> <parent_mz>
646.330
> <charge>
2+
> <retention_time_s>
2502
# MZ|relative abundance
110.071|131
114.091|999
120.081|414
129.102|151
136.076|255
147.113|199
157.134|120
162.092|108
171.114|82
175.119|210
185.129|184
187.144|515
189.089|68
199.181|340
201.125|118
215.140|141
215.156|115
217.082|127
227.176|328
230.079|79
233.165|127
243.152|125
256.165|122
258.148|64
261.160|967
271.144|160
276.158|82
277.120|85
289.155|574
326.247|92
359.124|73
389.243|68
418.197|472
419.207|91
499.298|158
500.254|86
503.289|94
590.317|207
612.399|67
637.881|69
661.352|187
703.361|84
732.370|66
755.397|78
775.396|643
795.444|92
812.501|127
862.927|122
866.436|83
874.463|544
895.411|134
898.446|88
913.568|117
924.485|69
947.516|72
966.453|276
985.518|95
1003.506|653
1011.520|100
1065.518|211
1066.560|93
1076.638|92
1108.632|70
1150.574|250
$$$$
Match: (ac)-VFEVNASNLEK (confident)
Mods: acetylation on the N-terminus
Calculated mass: 1290.6456 Da
Share of listed intensity explained: 53%
Protein match: Leucine--tRNA ligase, cytoplasmic (LARS1, Q9P2J5)
Species: Homo sapiens
Measured neutral mass: 1290.645 Da
Fragment ions: y1 = 147.113 | y2 = 276.158 | y3 = 389.243 | y4 = 503.289 | y5 = 590.317 | y6 = 661.352 | y7 = 775.396 | y8 = 874.463 | y9 = 1003.506 | y10 = 1150.574 | b2 = 289.155 | b3 = 418.197 | y1-H2O = 129.102 | y2-H2O = 258.148 | b2-H2O = 271.144 | a1 = 114.091 | a2 = 261.160 | internal-FE = 277.120 | immonium F = 120.081

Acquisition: Sample species: Homo sapiens. The proteins underwent trypsin digestion. Peptides were fragmented with HCD.